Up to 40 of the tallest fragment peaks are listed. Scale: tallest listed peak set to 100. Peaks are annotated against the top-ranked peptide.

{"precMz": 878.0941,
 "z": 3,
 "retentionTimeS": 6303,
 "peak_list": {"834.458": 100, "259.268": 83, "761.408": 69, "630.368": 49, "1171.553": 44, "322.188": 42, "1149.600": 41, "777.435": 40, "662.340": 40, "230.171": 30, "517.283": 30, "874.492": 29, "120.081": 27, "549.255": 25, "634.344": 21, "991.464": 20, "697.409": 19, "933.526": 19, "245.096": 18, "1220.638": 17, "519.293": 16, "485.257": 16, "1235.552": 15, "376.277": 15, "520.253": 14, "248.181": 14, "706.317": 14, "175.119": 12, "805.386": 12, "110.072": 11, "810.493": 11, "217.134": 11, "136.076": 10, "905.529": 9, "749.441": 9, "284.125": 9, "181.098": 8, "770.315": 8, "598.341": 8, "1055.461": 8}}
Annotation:
mz,ion
175.119,y1
322.188,y2
770.315,y6
1055.461,y8
517.283,b3
630.368,b4
777.435,b5
834.458,b6
933.526,b7
1149.600,b9
1220.638,b10
520.253,y4-CH4SO
706.317,y6-CH4SO
805.386,y7-CH4SO
991.464,y8-CH4SO
1235.552,y10-CH4SO
749.441,a5
905.529,a7
120.081,imm(F)
230.171,cleaved tag
Best candidate: [TMT6plex]-TGELFGVTDALPM[Oxidation]WVADM[Oxidation]DFR (99%)
Formula: C115[13C]4H179N26[15N]O36S2
Intensity explained: 52%
Source protein: Cystathionine beta-lyase PatB (patB, Q08432)
Protein positions: 20-40
Observed mass: 2631.260 Da

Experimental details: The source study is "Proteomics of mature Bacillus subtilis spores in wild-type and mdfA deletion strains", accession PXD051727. Sample organism: Bacillus subtilis PY79. The study asks how metabolic differentiation during sporulation, which depends on the mdfA (yjbA) gene, affects the proteome of mature Bacillus subtilis spores. Wild-type and mdfA deletion spores were labelled with two TMT10plex tags (129C and 130N), combined, and split into eight high-pH reversed-phase fractions. The sample: strain: PY79; material: mature spores; extract: high pH reversed-phase peptide fraction; fraction: 4. Enzyme used for proteolysis: trypsin. MS instrument: Orbitrap Fusion.